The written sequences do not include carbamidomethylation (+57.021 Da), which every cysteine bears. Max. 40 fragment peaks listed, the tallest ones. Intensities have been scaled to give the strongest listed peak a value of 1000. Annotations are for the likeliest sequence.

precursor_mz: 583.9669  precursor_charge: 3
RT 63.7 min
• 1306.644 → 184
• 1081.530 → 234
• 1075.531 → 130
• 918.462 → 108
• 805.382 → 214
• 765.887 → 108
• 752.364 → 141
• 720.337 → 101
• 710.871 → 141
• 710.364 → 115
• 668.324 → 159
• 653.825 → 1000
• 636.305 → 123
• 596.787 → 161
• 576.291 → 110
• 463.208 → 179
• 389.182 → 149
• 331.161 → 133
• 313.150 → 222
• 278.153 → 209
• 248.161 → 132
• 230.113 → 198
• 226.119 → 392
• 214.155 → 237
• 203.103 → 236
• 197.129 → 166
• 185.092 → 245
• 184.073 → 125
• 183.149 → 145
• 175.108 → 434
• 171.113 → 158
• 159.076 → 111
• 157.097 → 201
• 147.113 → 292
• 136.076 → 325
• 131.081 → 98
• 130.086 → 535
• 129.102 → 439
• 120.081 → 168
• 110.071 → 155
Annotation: 147.11 y1 +K, 248.16 y2 +T, 668.32 y6, 805.38 y7 +H, 918.46 y8 +L, 1081.53 y9 +Y, 1306.64 y11 +PQ, 653.83 y11++, 710.36 y12++ +L, 203.10 b2 +TT, 331.16 b3 +Q, 129.10 y1-H2O, 130.09 y1-NH3, 596.79 y10-NH3++, 765.89 y13-NH3++, 185.09 b2-H2O, 313.15 b3-H2O, 175.11 a2, 226.12 int PQ, 230.11 int TQ, 389.18 int PQY, 110.07 H immonium, 136.08 Y immonium, 710.87 y12++ M+1
Leading candidate: TTQLPQYLHEAGYTK 99%
Chemical formula: C79H120N20O25
Intensity explained: 72%
Bond coverage: 9 of 14
From protein: RNA helicase (A0A0F7SPM9)
Taxon: Phaffia rhodozyma

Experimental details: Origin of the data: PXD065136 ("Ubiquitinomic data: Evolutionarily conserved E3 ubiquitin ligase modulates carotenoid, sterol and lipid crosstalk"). The sample was taken from Phaffia rhodozyma. Recorded for this sample: strain: CBS 6938; genotype: wild type; material: cells; time: 12 h culture; extract: K-ε-GG ubiquitin remnant peptide enrichment. The proteins underwent trypsin digestion. These are HCD spectra acquired on Q Exactive HF-X.